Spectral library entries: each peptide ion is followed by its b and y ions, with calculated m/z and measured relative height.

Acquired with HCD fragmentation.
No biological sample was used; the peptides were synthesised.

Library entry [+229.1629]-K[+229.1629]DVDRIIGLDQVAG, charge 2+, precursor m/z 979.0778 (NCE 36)
147.076[1%] y2
587.428[6%] b1
649.913[4%] b7++
678.424[6%] b8++
702.455[17%] b2
734.966[8%] b9++
792.480[100%] b10++
856.509[31%] b11++
906.043[15%] b12++
916.550[17%] b4
941.562[8%] b13++
1041.605[15%] y10
1156.632[1%] y11
1255.700[9%] y12
1370.727[3%] y13
1583.952[1%] b10

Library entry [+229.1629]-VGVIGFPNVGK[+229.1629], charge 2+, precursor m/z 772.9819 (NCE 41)
329.239[40%] b1
372.234[3%] y5++
376.276[26%] y1
386.260[77%] b2
433.297[55%] y2
474.279[2%] y7++
485.328[93%] b3
532.366[24%] y3
598.413[35%] b4
646.409[10%] y4
655.434[62%] b5
743.461[100%] y5
802.502[29%] b6
890.530[10%] y6
947.551[25%] y7
1013.598[8%] b8
1060.635[11%] y8
1112.667[3%] b9
1159.704[2%] y9
1169.688[1%] b10
1216.725[6%] y10

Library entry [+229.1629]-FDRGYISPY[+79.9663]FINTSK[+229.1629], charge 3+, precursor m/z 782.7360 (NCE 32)
324.687[1%] b3++
353.198[2%] b4++
376.276[18%] y1
434.729[8%] b5++
463.308[14%] y2
491.271[27%] b6++
492.266[6%] b2
534.787[100%] b7++
564.355[13%] y3
639.820[12%] y8++
678.398[30%] y4
683.336[3%] y9++
704.829[8%] b9++
778.363[14%] b10++
791.482[9%] y5
821.410[3%] y11++
834.905[9%] b11++
891.926[7%] b12++
927.971[3%] y13++
938.551[4%] y6
981.536[4%] b6
1068.568[7%] b7
1278.633[23%] y8
1365.665[7%] y9

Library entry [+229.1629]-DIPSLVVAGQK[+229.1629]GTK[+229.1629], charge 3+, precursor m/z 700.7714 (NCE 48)
345.197[100%] b1
376.276[8%] y1
458.281[17%] b2
477.323[2%] y2
534.345[7%] y3
555.334[2%] b3
642.366[8%] b4
755.450[6%] b5
854.518[3%] b6
891.603[1%] y4
1076.683[1%] y6

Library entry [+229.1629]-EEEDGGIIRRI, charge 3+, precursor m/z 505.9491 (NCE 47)
132.102[2%] y1
222.656[10%] y3++
279.198[10%] y4++
288.203[33%] y2
335.740[2%] y5++
359.213[88%] b1
364.250[4%] y6++
392.761[60%] y7++
444.304[6%] y3
450.275[6%] y8++
488.255[100%] b2
514.796[2%] y9++
557.388[4%] y4
617.298[44%] b3
732.325[33%] b4
784.515[2%] y7
789.346[12%] b5
846.368[21%] b6
959.452[2%] b7

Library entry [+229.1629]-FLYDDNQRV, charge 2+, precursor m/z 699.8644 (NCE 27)
377.239[32%] b1
402.246[5%] y3
490.323[28%] b2
516.289[100%] y4
631.316[81%] y5
641.325[40%] b8++
653.386[17%] b3
746.343[10%] y6
768.413[81%] b4
883.440[86%] b5
909.406[19%] y7
997.483[7%] b6
1022.490[19%] y8
1125.541[5%] b7

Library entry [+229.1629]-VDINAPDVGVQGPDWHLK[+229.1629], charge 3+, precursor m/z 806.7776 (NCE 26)
313.713[27%] y3++
329.239[9%] b1
376.276[45%] y1
406.753[55%] y4++
444.266[27%] b2
489.360[45%] y2
512.792[64%] y6++
541.303[100%] y7++
557.350[9%] b3
605.333[36%] y8++
626.419[36%] y3
654.867[18%] y9++
671.393[18%] b4
683.377[27%] y10++
732.912[45%] y11++
742.430[73%] b5
812.498[18%] y4
838.952[18%] y13++
954.509[36%] b7
965.486[18%] b16++
1022.029[18%] b17++
1024.578[27%] y6
1053.578[18%] b8
1081.599[36%] y7
1110.599[18%] b9
1209.668[27%] b10
1337.726[9%] b11

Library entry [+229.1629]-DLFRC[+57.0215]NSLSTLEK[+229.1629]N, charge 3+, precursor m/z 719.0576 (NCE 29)
345.197[100%] b1
490.319[100%] y2
619.361[100%] y3

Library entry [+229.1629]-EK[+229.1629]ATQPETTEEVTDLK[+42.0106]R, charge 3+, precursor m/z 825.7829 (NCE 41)
175.119[66%] y1
345.224[13%] y2
358.739[16%] b2++
359.213[20%] b1
394.258[23%] b3++
444.781[44%] b4++
458.309[100%] y3
508.811[75%] b5++
557.337[8%] b6++
573.336[11%] y4
621.858[31%] b7++
672.382[7%] b8++
674.383[24%] y5
716.471[15%] b2
722.906[6%] b9++
773.452[23%] y6
787.508[11%] b3
851.949[6%] b11++
888.555[13%] b4
902.494[20%] y7
1016.614[21%] b5
1031.537[12%] y8
1132.584[12%] y9
1233.632[12%] y10
1459.728[12%] y12

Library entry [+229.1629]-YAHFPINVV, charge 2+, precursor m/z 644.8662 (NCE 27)
217.155[3%] y2
331.198[3%] y3
374.703[21%] b4++
423.229[12%] b5++
464.271[3%] b2
479.771[30%] b6++
536.792[100%] b7++
541.334[20%] y5
586.327[94%] b8++
601.330[23%] b3
688.403[6%] y6
748.398[46%] b4
958.535[6%] b6
1072.578[2%] b7

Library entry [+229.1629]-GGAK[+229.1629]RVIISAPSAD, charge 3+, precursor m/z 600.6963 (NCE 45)
134.045[46%] y1
205.082[32%] y2
287.192[4%] b1
292.114[10%] y3
344.213[6%] b2
386.758[15%] b4++
389.167[19%] y4
415.250[2%] b3
460.204[2%] y5
464.808[28%] b5++
514.342[22%] b6++
570.885[43%] b7++
627.427[34%] b8++
670.943[100%] b9++
706.461[34%] b10++
754.987[7%] b11++
798.503[4%] b12++
1140.762[3%] b7

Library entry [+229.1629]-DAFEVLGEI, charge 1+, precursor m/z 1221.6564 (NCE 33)
345.197[16%] b1
416.234[20%] b2
563.303[26%] b3
692.345[100%] b4
791.414[73%] b5
904.498[35%] b6
961.519[15%] b7
1090.562[17%] b8